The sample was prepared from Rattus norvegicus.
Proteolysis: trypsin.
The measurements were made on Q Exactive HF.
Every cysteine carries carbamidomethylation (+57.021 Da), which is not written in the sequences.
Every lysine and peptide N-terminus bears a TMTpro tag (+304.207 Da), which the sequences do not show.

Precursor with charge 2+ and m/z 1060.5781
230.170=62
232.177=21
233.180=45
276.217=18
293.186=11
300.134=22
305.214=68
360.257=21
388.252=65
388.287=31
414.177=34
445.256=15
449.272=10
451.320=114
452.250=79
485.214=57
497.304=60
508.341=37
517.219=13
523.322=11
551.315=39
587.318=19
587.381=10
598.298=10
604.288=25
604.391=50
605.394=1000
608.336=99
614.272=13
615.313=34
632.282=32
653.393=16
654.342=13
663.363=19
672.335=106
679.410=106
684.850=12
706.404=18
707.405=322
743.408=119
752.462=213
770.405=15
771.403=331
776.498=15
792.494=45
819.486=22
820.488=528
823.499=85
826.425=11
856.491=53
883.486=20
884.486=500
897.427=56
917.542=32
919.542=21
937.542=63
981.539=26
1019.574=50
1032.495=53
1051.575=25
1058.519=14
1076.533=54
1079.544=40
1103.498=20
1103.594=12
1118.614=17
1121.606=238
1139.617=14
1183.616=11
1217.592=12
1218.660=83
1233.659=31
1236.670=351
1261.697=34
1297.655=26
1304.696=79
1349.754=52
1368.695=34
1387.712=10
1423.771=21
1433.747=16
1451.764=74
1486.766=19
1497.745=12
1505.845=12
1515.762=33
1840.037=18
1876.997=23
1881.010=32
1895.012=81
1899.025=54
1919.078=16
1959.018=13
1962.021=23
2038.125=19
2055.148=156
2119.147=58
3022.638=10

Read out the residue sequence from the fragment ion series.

Converting the precursor at m/z 1060.5781 (2+) to neutral mass gives 2119.142 Da.

From the C-terminus, the y series, with water plus one proton (19.018) as its origin:
y1 451.320: +432.302 = K(+304.21)
y2 508.341: +57.021 = G
y3 605.394: +97.053 = P
y4 752.462: +147.068 = F
y5 823.499: +71.037 = A
y6 937.542: +114.043 = N
y? 1139.617: +202.075 = a gap that fits A + M, or D + S (order open)
y? 1236.670: +97.053 = P
y? 1349.754: +113.084 = L/I
y? 1505.845: +156.091 = a gap that fits R, or G + V (order open)
Step from the last y ion to MH+: 614.30 = a gap that fits M(+15.99) + Y, after taking off the terminal +304.21 (order open)

The b series goes from the N-terminus, and its starting value is a proton (1.007):
b1 452.250: +451.243 = M(+15.99) with the terminal +304.21
b2 615.313: +163.063 = Y
b3 672.335: +57.022 = G
b4 771.403: +99.068 = V
b5 884.486: +113.083 = L/I
b6 981.539: +97.053 = P
b? 1183.616: +202.077 = a gap that fits A + M, or D + S, or T + T (order open)
b? 1297.655: +114.039 = N
b? 1368.695: +71.040 = A
b? 1515.762: +147.067 = F
Interval from the last b ion to the full peptide (MH+ less H2O): 586.38 = an open gap

Putting the steps together: M[+15.9949]YGVLP[202.077]NAFPGK. This is not a full sequence. L is written for L/I.

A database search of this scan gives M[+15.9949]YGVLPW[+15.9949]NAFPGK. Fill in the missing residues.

- W[+15.9949]: calculated 202.074, observed 202.077
Whole peptide: calculated 2119.142 Da, measured 2119.142.

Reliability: 90%
Annotation:
- int. PW[+15.9949], 300.134
- cleaved tag, 305.214
- int. PW[+15.9949]N, 414.177
- y1, 451.320
- b1, 452.250
- int. PW[+15.9949]NA, 485.214
- y2, 508.341
- b2-CH4SO, 551.315
- a2, 587.318
- y3-H2O, 587.381
- y3, 605.394
- b3-CH4SO, 608.336
- b2, 615.313
- int. PW[+15.9949]NAF, 632.282
- b3, 672.335
- b4-CH4SO, 707.405
- a4, 743.408
- y4, 752.462
- b4, 771.403
- b5-CH4SO, 820.488
- y5, 823.499
- a5, 856.491
- b5, 884.486
- b6-CH4SO, 917.542
- y6, 937.542
- b6, 981.539
- prec-H2O²⁺, 1051.575
- y7, 1139.617
- b7, 1183.616
- b8-CH4SO, 1233.659
- y8, 1236.670
- b8, 1297.655
- b9-CH4SO, 1304.696
- y9, 1349.754
- b9, 1368.695
- b10-CH4SO, 1451.764
- b10-H2O, 1497.745
- y11, 1505.845
- b10, 1515.762